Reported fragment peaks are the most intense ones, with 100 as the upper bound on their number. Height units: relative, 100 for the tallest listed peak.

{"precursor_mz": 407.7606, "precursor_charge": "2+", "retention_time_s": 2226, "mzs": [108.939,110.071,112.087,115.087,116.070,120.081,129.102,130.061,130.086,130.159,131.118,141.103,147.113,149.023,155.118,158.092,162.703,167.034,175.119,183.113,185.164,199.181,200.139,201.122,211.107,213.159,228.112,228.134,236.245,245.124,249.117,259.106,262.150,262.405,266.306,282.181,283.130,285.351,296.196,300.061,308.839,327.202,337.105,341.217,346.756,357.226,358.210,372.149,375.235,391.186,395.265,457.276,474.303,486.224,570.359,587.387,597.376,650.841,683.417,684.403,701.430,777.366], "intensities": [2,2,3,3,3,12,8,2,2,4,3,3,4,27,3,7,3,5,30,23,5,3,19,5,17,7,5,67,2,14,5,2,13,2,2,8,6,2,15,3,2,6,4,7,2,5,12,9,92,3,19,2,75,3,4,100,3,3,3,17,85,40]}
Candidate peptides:
1) INLVLSR (confidence 0.99)
Error: -0.7 ppm; Share of listed intensity explained: 73%; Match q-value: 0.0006; Neutral mass: 813.507 Da
Annotated peaks: 175.119 [y1]; 262.150 [y2]; 375.235 [y3]; 474.303 [y4]; 587.387 [y5]; 701.430 [y6]; 228.134 [b2]; 341.217 [b3]; 158.092 [y1-NH3]; 245.124 [y2-NH3]; 357.226 [y3-H2O]; 358.210 [y3-NH3]; 457.276 [y4-NH3]; 570.359 [y5-NH3]; 683.417 [y6-H2O]; 684.403 [y6-NH3]; 211.107 [b2-NH3]; 200.139 [a2]; 183.113 [internal LS-H2O]; 185.164 [internal LV-CO]; 201.122 [internal LS]; 213.159 [internal LV]; 327.202 [internal NLV]; 112.087 [R-NH3 immonium]

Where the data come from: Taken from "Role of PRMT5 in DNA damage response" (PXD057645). organism=Homo sapiens. Sample details: treatment: untreated. Digested with trypsin. Tandem mass spectra were obtained on Orbitrap Exploris 240 by means of HCD fragmentation.